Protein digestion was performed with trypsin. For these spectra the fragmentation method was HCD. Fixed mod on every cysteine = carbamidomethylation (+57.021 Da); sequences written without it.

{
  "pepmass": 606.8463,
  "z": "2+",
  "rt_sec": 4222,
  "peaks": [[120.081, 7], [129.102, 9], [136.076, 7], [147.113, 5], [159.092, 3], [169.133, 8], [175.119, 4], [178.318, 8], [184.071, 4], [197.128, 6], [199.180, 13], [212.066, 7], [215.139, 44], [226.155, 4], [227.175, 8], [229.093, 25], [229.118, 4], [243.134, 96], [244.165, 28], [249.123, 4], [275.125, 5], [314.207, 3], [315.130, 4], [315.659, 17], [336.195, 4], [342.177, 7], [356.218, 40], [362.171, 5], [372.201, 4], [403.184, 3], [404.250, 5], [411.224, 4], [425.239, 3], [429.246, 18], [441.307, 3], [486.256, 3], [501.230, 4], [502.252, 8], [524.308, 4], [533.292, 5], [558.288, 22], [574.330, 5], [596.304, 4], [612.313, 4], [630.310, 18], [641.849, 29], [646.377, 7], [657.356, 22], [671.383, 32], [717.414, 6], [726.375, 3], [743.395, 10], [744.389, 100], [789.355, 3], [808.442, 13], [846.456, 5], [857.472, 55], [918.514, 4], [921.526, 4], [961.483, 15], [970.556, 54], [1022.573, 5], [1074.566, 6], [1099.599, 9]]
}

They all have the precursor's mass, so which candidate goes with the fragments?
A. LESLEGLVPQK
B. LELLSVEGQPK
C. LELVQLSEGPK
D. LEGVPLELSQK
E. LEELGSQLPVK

B - LELLSVEGQPK.

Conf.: very strong, 99%
What each peak is: 147.113 y1, 244.165 y2, 429.246 y4, 558.288 y5, 657.356 y6, 744.389 y7, 857.472 y8, 970.556 y9, 1099.599 y10, 243.134 b2, 356.218 b3, 129.102 y1-H2O, 226.155 y2-H2O, 726.375 y7-H2O, 215.139 a2, 199.180 internal-LL-CO, 227.175 internal-LL, 229.118 internal-VE, 314.207 internal-LLS, 315.130 internal-EGQ
Apparently also in the isolation window: NNIPVPYTIHPGQTIR [z=3] - 175.119 y1, 229.093 b2, 342.177 b3, 574.330 y5, 671.383 y6, 808.442 y7, 921.526 y8, 1022.573 y9